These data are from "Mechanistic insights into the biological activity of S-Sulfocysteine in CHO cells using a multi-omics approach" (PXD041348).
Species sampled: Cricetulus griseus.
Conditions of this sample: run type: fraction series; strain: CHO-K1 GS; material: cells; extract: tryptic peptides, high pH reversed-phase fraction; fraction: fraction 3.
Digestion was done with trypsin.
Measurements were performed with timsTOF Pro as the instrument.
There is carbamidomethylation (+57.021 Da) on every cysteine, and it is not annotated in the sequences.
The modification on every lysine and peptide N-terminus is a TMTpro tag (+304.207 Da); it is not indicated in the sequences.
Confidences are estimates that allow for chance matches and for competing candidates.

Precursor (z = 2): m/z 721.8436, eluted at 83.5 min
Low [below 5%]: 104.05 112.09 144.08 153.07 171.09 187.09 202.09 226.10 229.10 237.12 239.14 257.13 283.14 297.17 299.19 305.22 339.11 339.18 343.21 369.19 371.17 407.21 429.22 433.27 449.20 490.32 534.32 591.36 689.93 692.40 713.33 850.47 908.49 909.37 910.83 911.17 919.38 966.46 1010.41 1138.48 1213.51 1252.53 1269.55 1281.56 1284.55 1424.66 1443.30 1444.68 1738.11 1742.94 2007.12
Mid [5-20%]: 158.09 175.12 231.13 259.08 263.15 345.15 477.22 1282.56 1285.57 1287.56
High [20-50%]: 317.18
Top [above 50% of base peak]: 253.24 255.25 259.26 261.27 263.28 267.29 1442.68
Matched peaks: 175.12 y1 +R, 477.22 y4 +NMG, 909.37 y7 +WMD, 1010.41 y8 +T, 433.27 b1 +Q, 534.32 b2 +T, 966.46 b5 +WMD, 158.09 y1-17, 692.40 a3, 713.33 p-17^2, 1442.68 p, 104.05 immonium M, 112.09 immonium R-17, 305.22 cleaved tag
Hits: {"QTWMDNMGR": "90%"}
Modifications: only the fixed ones
Molecular formula: C54[13C]7H96N16[15N]2O18S2
Precursor error: -2.8 ppm
Bond coverage: 4 of 8
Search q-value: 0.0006
Protein: DNA topoisomerase 2-alpha (TOP2A, P41515)
Observed mass: 1441.673 Da
Order taken from the database: W3-D5, N6-G8